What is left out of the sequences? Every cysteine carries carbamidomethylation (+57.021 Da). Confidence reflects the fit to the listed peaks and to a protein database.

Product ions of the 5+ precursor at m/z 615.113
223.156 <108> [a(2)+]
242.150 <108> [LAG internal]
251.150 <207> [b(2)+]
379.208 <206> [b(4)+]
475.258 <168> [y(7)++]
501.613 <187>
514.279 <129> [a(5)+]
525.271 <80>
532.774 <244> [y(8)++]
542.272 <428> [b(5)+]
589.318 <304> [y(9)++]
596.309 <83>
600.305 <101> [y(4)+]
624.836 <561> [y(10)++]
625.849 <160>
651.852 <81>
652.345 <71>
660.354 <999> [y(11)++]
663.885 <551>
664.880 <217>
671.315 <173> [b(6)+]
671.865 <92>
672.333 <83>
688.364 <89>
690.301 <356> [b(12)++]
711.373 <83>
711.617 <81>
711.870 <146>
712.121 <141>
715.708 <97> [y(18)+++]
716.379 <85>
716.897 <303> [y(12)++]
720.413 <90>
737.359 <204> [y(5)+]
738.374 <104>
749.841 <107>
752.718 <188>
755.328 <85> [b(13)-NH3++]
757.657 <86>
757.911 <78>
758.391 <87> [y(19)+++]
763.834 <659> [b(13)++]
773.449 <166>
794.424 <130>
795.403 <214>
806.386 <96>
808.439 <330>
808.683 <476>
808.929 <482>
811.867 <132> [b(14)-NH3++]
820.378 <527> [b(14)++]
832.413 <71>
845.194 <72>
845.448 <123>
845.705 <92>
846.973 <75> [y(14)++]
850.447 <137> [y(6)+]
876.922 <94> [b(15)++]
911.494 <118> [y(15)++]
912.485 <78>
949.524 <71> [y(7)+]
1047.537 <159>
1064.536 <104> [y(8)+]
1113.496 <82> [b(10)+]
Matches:
1. HLAGYEQQDAHEFLIAALDVLHRHCK | 99%
Molecular formula: C136H207N41O39S | Monoisotopic mass: 3070.5196 Da | Explained intensity: 56% | Observed mass: 3070.529 Da | Order taken from the database: H1-L2, A3-G4, D9-A10, R23-K26

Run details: Source species: Homo sapiens. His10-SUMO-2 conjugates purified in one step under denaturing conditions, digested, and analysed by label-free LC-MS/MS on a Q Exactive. Protein digestion was performed with trypsin. Fragmentation by HCD.